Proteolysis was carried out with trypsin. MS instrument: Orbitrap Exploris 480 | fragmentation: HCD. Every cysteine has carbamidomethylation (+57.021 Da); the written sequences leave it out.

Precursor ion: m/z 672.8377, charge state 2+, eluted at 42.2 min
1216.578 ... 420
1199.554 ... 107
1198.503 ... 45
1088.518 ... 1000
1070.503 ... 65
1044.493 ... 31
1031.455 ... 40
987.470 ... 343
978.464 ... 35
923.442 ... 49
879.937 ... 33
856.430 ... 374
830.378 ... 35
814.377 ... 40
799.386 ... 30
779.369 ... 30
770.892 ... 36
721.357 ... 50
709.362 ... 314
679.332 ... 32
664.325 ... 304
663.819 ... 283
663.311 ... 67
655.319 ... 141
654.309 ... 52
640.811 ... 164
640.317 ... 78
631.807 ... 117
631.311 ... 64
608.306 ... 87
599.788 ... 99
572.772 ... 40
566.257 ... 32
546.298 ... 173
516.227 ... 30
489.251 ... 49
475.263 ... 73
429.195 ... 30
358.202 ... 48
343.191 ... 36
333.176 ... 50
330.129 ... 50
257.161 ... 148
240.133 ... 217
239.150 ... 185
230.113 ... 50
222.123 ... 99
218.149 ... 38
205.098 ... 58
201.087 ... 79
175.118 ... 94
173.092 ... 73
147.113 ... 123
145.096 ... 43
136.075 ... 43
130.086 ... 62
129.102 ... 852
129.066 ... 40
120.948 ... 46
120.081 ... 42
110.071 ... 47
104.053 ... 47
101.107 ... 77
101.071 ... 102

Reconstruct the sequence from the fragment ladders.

Precursor m/z = 672.8377, charge = 2+, neutral mass = 1343.661 Da.

y-ion ladder, read starting at the C-terminus, from H2O plus a proton (19.018):
y1 175.118: +156.100 = R
y? 475.263: +300.145 = an open gap
y? 546.298: +71.035 = A
y? 709.362: +163.064 = Y
y? 856.430: +147.068 = F
y? 987.470: +131.040 = M
y? 1088.518: +101.048 = T
y? 1216.578: +128.060 = Q
Between the last y ion and the whole peptide (MH+): 128.09 = K

In the b series, reading runs from the N-terminus and begins at a proton (1.007):
b2 257.161: +256.154 = a gap consistent with K + Q
b4 489.251: +232.090 = a gap consistent with M + T
b6 799.386: +310.135 = a gap consistent with F + Y

These steps get as far as KQTMFYA[300.145]R, leaving the gaps open.

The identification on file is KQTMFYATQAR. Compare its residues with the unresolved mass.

TQA accounts for the 300.145 gap (calc. 300.143).
Peptide mass: 1343.666 Da (calculated).

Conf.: 99%
Peak annotations:
m/z 101.071: Q immonium
m/z 101.107: a1
m/z 104.053: M immonium
m/z 120.081: F immonium
m/z 136.075: Y immonium
m/z 145.096: int. AT-CO
m/z 173.092: int. AT
m/z 175.118: y1
m/z 230.113: int. QT
m/z 239.150: b2-H2O
m/z 240.133: b2-NH3
m/z 257.161: b2
m/z 475.263: y4
m/z 489.251: b4
m/z 546.298: y5
m/z 599.788: y10-H2O 2+
m/z 664.325: precursor-NH3 2+
m/z 709.362: y6
m/z 799.386: b6
m/z 856.430: y7
m/z 987.470: y8
m/z 1070.503: y9-H2O
m/z 1088.518: y9
m/z 1199.554: y10-NH3
m/z 1216.578: y10